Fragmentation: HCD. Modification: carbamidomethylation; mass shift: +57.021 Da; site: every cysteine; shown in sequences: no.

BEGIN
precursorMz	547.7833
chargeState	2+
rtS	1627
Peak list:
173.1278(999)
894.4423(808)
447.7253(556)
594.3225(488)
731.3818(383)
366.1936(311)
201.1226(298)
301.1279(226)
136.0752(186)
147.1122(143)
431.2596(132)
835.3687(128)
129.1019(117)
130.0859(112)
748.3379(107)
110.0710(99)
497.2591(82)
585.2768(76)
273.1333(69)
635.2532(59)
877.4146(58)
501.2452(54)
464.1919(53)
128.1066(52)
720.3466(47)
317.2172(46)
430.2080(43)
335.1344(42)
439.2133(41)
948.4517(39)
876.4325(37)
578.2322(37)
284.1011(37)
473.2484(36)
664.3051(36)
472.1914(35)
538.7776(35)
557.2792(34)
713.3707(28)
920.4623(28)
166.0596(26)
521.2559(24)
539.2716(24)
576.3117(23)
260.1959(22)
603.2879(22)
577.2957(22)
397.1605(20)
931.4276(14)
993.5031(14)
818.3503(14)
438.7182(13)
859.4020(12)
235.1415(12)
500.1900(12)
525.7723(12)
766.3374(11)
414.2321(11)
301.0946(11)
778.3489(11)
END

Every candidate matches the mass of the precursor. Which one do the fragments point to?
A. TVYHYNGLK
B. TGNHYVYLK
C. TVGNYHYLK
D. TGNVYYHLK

Answer: A, TVYHYNGLK.

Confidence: almost certain
Fragment assignments:
110.0710: imm(H)
129.1019: y1-H2O
130.0859: y1-NH3
136.0752: imm(Y)
147.1122: y1
173.1278: a2
201.1226: b2
260.1959: y2
273.1333: YH-CO internal
301.1279: YH internal
317.2172: y3
335.1344: YNG internal
366.1936: y6(2+)
414.2321: y4-NH3
431.2596: y4
439.2133: y7-NH3(2+)
447.7253: y7(2+)
464.1919: YHY internal
472.1914: HYNG internal
473.2484: a4
497.2591: y8(2+)
501.2452: b4
538.7776: p-H2O(2+)
539.2716: p-NH3(2+)
577.2957: y5-NH3
578.2322: YHYN internal
594.3225: y5
664.3051: b5
731.3818: y6
778.3489: b6
818.3503: b7-NH3
835.3687: b7
877.4146: y7-NH3
894.4423: y7
920.4623: a8
931.4276: b8-NH3
948.4517: b8
993.5031: y8